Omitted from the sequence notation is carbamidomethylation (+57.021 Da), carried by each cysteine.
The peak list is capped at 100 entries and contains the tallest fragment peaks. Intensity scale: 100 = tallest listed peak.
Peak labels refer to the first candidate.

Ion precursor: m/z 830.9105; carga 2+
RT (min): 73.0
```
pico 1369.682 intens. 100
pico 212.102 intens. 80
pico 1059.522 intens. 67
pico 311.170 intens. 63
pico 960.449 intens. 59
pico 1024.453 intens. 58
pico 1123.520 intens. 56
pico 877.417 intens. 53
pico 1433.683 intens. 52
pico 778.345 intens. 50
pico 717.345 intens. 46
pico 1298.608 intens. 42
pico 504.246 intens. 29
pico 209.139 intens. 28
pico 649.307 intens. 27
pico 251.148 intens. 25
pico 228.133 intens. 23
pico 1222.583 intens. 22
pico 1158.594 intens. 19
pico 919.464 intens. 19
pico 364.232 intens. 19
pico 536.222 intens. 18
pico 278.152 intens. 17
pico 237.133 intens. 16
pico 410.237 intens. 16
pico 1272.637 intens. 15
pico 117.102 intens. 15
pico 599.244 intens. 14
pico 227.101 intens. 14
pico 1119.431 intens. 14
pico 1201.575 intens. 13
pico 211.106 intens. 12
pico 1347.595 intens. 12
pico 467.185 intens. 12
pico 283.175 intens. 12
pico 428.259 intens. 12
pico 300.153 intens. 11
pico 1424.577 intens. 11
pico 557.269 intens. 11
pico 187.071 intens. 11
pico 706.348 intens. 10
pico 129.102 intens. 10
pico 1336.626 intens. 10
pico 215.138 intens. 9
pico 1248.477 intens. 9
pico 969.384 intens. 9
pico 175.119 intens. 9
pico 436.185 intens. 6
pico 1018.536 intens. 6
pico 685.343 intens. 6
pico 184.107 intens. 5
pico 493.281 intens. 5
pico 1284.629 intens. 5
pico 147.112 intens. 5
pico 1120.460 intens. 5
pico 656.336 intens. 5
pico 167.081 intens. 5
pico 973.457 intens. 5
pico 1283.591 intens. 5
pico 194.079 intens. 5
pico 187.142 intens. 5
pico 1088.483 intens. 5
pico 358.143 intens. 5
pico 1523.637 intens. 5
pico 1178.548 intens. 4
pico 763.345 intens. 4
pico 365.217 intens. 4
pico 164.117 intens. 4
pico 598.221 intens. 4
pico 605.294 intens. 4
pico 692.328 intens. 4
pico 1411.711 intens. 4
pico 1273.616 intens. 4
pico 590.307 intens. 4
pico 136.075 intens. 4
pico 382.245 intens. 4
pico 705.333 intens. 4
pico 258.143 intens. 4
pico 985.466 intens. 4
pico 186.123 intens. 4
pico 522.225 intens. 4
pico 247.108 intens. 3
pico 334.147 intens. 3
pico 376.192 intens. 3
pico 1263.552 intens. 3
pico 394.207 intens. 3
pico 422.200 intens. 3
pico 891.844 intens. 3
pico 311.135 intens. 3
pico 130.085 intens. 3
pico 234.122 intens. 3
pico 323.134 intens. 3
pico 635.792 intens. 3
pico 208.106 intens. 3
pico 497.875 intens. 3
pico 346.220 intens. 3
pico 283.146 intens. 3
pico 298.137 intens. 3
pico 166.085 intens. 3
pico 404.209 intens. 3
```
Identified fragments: 175.12 is y1 | 211.11 is b2-NH3 | 228.13 is b2 | 311.17 is PNV internal | 376.19 is y3 | 410.24 is PNVV internal | 422.20 is b4-NH3 | 536.22 is y4 | 649.31 is y5 | 685.34 is y12-CH4SO++ | 717.35 is y12++ | 778.35 is y6 | 877.42 is y7 | 960.45 is y8-CH4SO | 1024.45 is y8 | 1059.52 is y9-CH4SO | 1123.52 is y9 | 1158.59 is y10-CH4SO | 1222.58 is y10 | 1272.64 is y11-CH4SO | 1336.63 is y11 | 1369.68 is y12-CH4SO | 1433.68 is y12
Top hit: VQPNVVM[+15.9949]VELCNSR
Reliability: confident
Alternatives: n/a
PTMs: oxidation on M7
Molecular formula: C68H117N21O23S2
Precursor mass error: -0.5 ppm
Explained intensity: 53%
Protein match: TraB domain-containing protein (MEDL_27325, A0A8S3RWN0)
Position in protein: 101-114
Taxon: Mytilus edulis
Observed mass: 1659.806 Da

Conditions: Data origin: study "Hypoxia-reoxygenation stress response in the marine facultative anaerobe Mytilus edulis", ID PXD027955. The sample was sourced from Mytilus edulis. Recorded for this sample: material: digestive gland mitochondria; extract: phosphoprotein enrichment; treatment: hypoxia-reoxygenation (10 min anoxia, 15 min reoxygenation). Protein digestion was performed with trypsin. MS used: Q Exactive.